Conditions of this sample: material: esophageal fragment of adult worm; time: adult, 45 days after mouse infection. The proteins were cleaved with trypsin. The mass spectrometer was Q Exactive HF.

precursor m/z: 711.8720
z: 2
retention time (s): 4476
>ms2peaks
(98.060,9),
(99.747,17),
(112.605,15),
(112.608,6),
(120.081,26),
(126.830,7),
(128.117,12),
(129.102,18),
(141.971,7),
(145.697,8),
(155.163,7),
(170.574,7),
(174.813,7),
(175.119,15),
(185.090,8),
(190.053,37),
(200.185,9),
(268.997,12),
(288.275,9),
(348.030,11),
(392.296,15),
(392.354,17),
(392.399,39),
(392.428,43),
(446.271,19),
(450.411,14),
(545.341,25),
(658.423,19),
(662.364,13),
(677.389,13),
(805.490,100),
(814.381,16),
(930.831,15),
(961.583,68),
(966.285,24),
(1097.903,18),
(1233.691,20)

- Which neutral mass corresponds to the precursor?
  1421.729 Da [(m/z − 1.00728) × 2].

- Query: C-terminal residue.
  Arginine, written R.

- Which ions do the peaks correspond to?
  y1 +R (175.119), y4 +SAL (446.271), y5 +V (545.341), y6 +I (658.423), y7 +F (805.490), y9 +GV (961.583), y12 +NGT (1233.691), b1 +(+42.01)-M(+15.99) (190.053), imm. F (120.081)

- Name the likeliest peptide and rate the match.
  (+42.01)-M(+15.99)NGTGVFIVSALR
Match confidence: 0.99

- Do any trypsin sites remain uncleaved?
  No missed cleavages.

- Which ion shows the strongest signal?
  m/z 805.490 is labelled y7, which refers to the last 7 residues (FIVSALR), charge 1+.

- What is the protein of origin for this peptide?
  Acetyl-CoA acetyltransferase, cytosolic (A0A5K4F2Y1), residues 1 to 13.

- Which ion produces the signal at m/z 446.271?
  The identity of the m/z 446.271 peak is y4: the last 4 residues (SALR), charge 1+.